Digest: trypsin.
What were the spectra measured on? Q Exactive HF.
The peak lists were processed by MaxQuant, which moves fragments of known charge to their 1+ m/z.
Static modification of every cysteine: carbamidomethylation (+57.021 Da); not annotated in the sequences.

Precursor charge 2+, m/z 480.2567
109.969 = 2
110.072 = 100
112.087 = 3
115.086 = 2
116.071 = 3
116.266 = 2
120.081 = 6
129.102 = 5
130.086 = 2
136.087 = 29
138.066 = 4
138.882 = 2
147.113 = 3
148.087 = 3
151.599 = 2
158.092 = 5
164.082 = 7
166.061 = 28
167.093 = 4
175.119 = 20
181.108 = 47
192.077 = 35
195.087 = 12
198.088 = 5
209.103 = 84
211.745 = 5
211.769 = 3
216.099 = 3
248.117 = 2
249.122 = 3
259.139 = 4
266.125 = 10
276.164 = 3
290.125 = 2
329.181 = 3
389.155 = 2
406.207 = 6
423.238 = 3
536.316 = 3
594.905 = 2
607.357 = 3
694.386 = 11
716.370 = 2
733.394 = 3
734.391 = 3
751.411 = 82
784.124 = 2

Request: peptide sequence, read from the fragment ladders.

Charge 2+ and m/z 480.2567 put the neutral mass of the precursor at 958.499 Da.

Start at 19.018 (water plus a proton) and follow the y series from the C-terminus:
y1 175.119: +156.101 = R
y2 276.164: +101.045 = T
y3 423.238: +147.074 = F
y4 536.316: +113.078 = L/I
y5 607.357: +71.041 = A
y6 694.386: +87.029 = S
y7 751.411: +57.025 = G
MH+ minus the last y ion: 208.10 = possibly A + H (order not shown)

Start at 1.007 (a proton) and follow the b series from the N-terminus:
b2 209.103: +208.096 = possibly A + H (order not shown)
b3 266.125: +57.022 = G

Putting the steps together: <208.096>GSALFTR. This is not a full sequence. L stands for leucine or isoleucine, which have the same mass.

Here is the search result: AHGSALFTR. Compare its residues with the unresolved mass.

208.096 = AH (calculated 208.096)
Total: 958.498 Da calculated, 958.499 Da from the precursor.

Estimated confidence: high, 99%
Fragment annotation:
* 110.072 = imm. H
* 112.087 = imm. R-NH3
* 120.081 = imm. F
* 158.092 = y1-NH3
* 167.093 = internal HG-CO
* 175.119 = y1
* 181.108 = a2
* 195.087 = internal HG
* 198.088 = internal GSA-H2O
* 209.103 = b2
* 216.099 = internal GSA
* 248.117 = b3-H2O
* 249.122 = internal FT
* 259.139 = y2-NH3
* 266.125 = b3
* 276.164 = y2
* 329.181 = internal GSAL
* 406.207 = y3-NH3
* 423.238 = y3
* 536.316 = y4
* 607.357 = y5
* 694.386 = y6
* 733.394 = y7-H2O
* 751.411 = y7